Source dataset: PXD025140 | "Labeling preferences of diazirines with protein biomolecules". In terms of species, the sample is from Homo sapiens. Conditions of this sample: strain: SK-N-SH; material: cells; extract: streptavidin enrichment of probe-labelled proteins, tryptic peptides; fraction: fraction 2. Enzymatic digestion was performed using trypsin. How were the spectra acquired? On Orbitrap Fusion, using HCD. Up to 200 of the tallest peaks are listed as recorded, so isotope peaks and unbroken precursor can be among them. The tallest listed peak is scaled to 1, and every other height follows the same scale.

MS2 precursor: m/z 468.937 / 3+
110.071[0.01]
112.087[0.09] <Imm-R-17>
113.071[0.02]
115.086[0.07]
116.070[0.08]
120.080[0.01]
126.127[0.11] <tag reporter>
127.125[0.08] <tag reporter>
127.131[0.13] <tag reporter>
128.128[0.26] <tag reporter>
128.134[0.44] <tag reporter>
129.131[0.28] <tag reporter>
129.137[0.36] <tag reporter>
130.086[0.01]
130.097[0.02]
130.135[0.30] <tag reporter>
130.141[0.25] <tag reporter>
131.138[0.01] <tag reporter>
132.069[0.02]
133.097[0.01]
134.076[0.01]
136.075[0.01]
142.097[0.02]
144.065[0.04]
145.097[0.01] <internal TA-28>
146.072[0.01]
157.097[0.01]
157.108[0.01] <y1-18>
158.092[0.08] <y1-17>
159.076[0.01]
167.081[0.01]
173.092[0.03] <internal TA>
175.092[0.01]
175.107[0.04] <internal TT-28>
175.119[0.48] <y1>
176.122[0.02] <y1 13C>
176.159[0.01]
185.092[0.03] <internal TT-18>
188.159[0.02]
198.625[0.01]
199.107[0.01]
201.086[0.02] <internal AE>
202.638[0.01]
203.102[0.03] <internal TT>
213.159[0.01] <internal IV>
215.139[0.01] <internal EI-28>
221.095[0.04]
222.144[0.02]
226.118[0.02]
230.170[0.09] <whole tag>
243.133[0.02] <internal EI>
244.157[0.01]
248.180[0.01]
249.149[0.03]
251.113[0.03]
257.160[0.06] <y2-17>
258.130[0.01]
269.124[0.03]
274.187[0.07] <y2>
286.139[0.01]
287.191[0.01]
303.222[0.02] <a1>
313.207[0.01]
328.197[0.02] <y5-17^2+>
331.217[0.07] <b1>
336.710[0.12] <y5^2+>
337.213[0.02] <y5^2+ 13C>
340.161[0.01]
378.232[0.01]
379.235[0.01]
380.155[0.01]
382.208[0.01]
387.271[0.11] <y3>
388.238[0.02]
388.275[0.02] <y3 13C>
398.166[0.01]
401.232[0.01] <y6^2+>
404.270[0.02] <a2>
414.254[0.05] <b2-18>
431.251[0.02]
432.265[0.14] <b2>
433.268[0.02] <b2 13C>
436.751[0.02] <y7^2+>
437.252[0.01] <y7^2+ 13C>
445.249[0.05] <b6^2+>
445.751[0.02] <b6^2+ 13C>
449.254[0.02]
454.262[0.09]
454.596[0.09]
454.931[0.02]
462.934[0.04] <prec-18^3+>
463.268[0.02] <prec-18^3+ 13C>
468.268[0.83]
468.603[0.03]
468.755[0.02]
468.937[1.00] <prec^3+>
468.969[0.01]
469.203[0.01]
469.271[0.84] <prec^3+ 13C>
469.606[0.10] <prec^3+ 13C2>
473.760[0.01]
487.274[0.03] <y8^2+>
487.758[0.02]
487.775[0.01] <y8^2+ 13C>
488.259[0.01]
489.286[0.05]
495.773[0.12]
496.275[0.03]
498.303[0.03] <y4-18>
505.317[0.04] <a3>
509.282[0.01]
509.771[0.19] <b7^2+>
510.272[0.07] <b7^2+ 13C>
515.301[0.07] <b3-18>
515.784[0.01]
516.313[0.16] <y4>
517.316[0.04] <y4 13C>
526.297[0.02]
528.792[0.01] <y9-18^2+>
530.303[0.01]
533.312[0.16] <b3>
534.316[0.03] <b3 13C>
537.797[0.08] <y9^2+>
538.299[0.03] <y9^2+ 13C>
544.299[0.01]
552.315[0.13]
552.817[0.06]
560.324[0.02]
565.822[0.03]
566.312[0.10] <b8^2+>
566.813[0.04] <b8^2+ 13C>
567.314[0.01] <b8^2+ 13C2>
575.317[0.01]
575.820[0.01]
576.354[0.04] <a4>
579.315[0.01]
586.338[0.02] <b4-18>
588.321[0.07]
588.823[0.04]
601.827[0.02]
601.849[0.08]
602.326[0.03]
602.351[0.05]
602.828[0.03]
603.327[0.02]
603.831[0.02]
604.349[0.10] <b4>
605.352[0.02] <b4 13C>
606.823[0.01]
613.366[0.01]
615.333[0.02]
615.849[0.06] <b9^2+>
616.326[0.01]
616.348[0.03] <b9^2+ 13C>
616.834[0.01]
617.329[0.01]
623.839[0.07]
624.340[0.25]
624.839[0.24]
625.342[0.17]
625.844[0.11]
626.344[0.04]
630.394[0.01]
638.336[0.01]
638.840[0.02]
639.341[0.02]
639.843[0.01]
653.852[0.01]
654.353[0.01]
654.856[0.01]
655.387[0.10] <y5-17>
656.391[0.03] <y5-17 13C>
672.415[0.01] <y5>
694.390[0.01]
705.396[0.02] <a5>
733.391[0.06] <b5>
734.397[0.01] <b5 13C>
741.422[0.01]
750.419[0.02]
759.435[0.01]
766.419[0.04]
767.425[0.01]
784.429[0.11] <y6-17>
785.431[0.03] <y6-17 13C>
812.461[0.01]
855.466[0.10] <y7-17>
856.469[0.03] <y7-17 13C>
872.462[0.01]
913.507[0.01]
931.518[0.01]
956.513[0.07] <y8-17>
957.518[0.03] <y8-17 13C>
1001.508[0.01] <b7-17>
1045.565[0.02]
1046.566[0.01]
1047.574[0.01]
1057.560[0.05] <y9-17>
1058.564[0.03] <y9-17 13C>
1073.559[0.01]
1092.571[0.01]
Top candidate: [TMT6plex]-TTTAEREIVR - confident
Formula: C56[13C]4H106N17[15N]O20
Calculated mass: 1403.7935 Da
Backbone bonds with an ion: 9 of 9
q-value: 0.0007
Termini: one end was not made by the enzyme